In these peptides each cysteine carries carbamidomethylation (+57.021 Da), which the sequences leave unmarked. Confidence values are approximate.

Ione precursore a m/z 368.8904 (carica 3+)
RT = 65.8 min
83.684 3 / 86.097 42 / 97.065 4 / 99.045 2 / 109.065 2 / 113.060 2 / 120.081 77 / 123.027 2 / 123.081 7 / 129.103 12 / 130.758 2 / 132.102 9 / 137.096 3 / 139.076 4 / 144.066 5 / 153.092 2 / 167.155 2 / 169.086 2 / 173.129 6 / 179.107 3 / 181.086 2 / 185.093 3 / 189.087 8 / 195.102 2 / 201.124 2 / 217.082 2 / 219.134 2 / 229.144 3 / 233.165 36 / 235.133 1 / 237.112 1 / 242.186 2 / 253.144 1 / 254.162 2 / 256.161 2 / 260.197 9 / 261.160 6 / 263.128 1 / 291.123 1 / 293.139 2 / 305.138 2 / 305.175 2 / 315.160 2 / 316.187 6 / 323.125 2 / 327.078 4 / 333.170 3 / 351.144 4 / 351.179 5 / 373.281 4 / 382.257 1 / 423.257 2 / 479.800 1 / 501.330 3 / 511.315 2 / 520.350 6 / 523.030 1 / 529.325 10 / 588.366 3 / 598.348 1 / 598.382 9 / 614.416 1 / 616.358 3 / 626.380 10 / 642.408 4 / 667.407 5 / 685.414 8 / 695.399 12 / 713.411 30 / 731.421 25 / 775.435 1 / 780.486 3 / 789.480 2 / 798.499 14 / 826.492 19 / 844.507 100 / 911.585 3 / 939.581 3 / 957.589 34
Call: FLPRKFPSL
Assignment confidence: almost certain
Also possible: none in contention
Modifications: none
Monoisotopic mass: 1103.6492 Da
Intensity explained: 63%
Backbone bonds with an ion: 6 of 8
From protein: Ribosome biogenesis protein BOP1 (BOP1, Q14137)
Organism: Homo sapiens
Measured neutral mass: 1103.649 Da
Identified fragments: y1 132.102 | y2 219.134 | y3 316.187 | y7 844.507 | y8 957.589 | b2 261.160 | b5 642.408 | b6 789.480 | y2-H2O 201.124 | y7-H2O 826.492 | y8-H2O 939.581 | a2 233.165 | a5 614.416 | PS internal 185.093 | PR internal 254.162 | PRK internal 382.257 | PRKF internal 529.325 | PRKFP internal 626.380 | PRKFPS internal 713.411 | imm(L/I) 86.097 | imm(F) 120.081

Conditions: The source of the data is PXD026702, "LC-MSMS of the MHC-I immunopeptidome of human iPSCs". Sample from Homo sapiens. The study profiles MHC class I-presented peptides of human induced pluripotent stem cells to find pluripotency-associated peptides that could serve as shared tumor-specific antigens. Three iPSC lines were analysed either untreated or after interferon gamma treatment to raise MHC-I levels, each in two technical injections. Protease: none. The instrument used was Q Exactive HF.